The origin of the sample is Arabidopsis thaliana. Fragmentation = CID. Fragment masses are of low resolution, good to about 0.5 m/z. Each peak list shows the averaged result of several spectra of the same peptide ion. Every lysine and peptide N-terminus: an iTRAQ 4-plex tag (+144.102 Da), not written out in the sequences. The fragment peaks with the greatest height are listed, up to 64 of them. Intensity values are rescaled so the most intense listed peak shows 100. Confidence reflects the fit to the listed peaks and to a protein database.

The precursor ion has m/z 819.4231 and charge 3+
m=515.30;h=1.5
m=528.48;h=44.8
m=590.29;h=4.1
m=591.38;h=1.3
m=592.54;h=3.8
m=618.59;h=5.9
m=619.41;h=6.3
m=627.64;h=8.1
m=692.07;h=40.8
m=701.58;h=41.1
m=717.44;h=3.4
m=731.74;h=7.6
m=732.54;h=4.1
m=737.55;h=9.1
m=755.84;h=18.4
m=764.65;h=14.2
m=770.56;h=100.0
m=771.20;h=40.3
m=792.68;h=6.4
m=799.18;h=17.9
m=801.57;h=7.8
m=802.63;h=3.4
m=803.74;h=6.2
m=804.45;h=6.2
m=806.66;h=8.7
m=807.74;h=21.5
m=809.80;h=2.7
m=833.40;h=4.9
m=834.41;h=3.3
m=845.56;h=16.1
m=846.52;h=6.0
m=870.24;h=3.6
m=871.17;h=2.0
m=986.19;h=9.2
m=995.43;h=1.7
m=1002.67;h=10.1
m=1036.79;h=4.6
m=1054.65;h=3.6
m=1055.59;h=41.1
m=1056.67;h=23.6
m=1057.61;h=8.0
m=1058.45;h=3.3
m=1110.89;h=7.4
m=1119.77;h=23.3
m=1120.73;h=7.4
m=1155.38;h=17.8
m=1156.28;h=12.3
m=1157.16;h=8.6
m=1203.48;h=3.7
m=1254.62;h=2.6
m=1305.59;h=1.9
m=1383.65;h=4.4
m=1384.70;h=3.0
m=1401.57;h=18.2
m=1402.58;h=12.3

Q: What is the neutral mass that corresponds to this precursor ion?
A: 2455.247 Da, found by subtracting 1.00728 from the m/z and multiplying the difference by 3.

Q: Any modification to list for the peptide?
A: No modification to report.

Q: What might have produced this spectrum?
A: AEKVEPLPTEQLNEHSFAE
Assignment confidence: 99%

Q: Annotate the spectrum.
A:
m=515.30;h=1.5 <unassigned>
m=528.48;h=44.8 <b_7 2+>
m=590.29;h=4.1 <y_5>
m=591.38;h=1.3 <y_5 isotope>
m=592.54;h=3.8 <unassigned>
m=618.59;h=5.9 <unassigned>
m=619.41;h=6.3 <unassigned>
m=627.64;h=8.1 <b_9 2+>
m=692.07;h=40.8 <b_10 2+>
m=701.58;h=41.1 <y_12 2+>
m=717.44;h=3.4 <unassigned>
m=731.74;h=7.6 <unassigned>
m=732.54;h=4.1 <unassigned>
m=737.55;h=9.1 <unassigned>
m=755.84;h=18.4 <b_11 2+>
m=764.65;h=14.2 <unassigned>
m=770.56;h=100.0 <b_18 3+>
m=771.20;h=40.3 <unassigned>
m=792.68;h=6.4 <unassigned>
m=799.18;h=17.9 <unassigned>
m=801.57;h=7.8 <unassigned>
m=802.63;h=3.4 <unassigned>
m=803.74;h=6.2 <unassigned>
m=804.45;h=6.2 <unassigned>
m=806.66;h=8.7 <y_14 2+>
m=807.74;h=21.5 <unassigned>
m=809.80;h=2.7 <unassigned>
m=833.40;h=4.9 <y_7>
m=834.41;h=3.3 <y_7 isotope>
m=845.56;h=16.1 <b_5>
m=846.52;h=6.0 <b_5 isotope>
m=870.24;h=3.6 <unassigned>
m=871.17;h=2.0 <unassigned>
m=986.19;h=9.2 <unassigned>
m=995.43;h=1.7 <unassigned>
m=1002.67;h=10.1 <b_15 2+>
m=1036.79;h=4.6 <unassigned>
m=1054.65;h=3.6 <unassigned>
m=1055.59;h=41.1 <b_7>
m=1056.67;h=23.6 <unassigned>
m=1057.61;h=8.0 <unassigned>
m=1058.45;h=3.3 <unassigned>
m=1110.89;h=7.4 <unassigned>
m=1119.77;h=23.3 <b_17 2+>
m=1120.73;h=7.4 <unassigned>
m=1155.38;h=17.8 <b_18 2+>
m=1156.28;h=12.3 <unassigned>
m=1157.16;h=8.6 <unassigned>
m=1203.48;h=3.7 <y_10>
m=1254.62;h=2.6 <unassigned>
m=1305.59;h=1.9 <unassigned>
m=1383.65;h=4.4 <y_12-H2O>
m=1384.70;h=3.0 <y_12-H2O isotope>
m=1401.57;h=18.2 <y_12>
m=1402.58;h=12.3 <y_12 isotope>

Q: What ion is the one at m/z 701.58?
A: m/z 701.58, ion y_12 2+, the last 12 residues (PTEQLNEHSFAE), charge 2+.

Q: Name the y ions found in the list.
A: y5, y7, y10, y12 and y14.

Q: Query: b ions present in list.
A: b5, b7, b9, b10, b11, b15, b17 and b18.